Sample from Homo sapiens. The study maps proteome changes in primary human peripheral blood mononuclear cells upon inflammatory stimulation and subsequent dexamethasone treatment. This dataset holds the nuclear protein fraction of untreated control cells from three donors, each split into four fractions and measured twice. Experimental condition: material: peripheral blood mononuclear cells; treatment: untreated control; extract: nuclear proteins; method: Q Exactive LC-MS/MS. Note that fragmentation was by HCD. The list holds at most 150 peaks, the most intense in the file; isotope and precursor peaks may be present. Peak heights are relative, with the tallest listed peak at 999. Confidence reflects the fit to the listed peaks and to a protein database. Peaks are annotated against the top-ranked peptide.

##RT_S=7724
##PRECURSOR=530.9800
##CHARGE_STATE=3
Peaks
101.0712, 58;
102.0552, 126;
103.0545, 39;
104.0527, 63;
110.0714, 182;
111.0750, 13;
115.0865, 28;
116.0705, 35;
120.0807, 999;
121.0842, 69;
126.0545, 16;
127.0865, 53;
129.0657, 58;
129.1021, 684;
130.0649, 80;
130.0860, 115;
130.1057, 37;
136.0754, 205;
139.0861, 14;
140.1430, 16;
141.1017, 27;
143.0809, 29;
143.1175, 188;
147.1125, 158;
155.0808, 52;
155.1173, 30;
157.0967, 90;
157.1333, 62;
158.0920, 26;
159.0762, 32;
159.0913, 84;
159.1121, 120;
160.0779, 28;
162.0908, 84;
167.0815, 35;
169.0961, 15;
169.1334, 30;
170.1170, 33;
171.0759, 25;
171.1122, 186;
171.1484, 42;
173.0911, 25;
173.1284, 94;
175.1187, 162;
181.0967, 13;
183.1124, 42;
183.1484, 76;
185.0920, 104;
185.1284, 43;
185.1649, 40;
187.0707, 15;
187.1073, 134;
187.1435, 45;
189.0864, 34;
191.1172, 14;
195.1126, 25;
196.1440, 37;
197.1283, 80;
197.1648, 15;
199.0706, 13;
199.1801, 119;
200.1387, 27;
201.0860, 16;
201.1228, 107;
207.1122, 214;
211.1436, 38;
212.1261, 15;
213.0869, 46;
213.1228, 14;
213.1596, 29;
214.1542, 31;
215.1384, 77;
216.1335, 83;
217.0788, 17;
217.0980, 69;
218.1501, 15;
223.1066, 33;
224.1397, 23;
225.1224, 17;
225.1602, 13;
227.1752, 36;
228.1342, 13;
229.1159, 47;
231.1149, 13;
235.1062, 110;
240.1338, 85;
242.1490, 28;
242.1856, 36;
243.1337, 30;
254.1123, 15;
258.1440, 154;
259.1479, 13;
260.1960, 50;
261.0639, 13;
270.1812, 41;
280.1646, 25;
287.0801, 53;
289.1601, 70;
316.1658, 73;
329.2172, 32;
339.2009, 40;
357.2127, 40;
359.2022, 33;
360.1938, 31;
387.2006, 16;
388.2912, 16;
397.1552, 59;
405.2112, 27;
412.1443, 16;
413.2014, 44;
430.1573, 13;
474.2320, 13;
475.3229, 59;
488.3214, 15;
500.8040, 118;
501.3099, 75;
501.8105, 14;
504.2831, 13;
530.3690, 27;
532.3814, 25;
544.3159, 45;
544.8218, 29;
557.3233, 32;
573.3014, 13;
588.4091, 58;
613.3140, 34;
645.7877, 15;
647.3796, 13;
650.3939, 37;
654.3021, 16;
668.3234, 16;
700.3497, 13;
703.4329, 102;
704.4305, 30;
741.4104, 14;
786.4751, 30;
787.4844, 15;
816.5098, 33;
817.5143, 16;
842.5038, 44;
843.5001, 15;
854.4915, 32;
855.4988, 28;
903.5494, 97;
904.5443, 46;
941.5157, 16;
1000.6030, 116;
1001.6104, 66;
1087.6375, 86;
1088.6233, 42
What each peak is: 147.1125 [y1 +K]; 260.1960 [y2 +I]; 388.2912 [y3 +K]; 475.3229 [y4 +S]; 588.4091 [y5 +L]; 703.4329 [y6 +D]; 816.5098 [y7 +L]; 903.5494 [y8 +S]; 1000.6030 [y9 +P]; 500.8040 [y9(2+)]; 1087.6375 [y10 +S]; 544.3159 [y10(2+)]; 235.1062 [b2 +FS]; 405.2112 [b4 +VA]; 504.2831 [b5 +V]; 129.1021 [y1-18]; 130.0860 [y1-17]; 242.1856 [y2-18]; 217.0980 [b2-18]; 316.1658 [b3-18]; 387.2006 [b4-18]; 573.3014 [b6-18]; 207.1122 [a2]; 240.1338 [int(SVA-18)]; 258.1440 [int(SVA)]; 270.1812 [int(VAV)]; 329.2172 [int(LSK)]; 357.2127 [int(SVAV)]; 413.2014 [int(PSLD)]; 613.3140 [int(PSLDLS)]; 120.0807 [imm F]; 121.0842 [imm F iso1]; 130.1057 [y1-18 iso1]; 259.1479 [int(SVA) iso1]; 501.3099 [y9(2+) iso1]; 501.8105 [y9(2+) iso2]; 544.8218 [y10(2+) iso1]; 704.4305 [y6 iso1]; 817.5143 [y7 iso1]; 1001.6104 [y9 iso1]
Top candidate: FSVAVSPSLDLSKIK - probable, 90%
Elemental formula: C73H123N17O22 | Monoisotopic mass: 1589.9029 Da | Precursor error: +9.6 ppm | Matched intensity: 45% | Protein: Filamin-A (FLNA, P21333) | Organism: Homo sapiens | Order taken from the database: F1-S2, V3-A4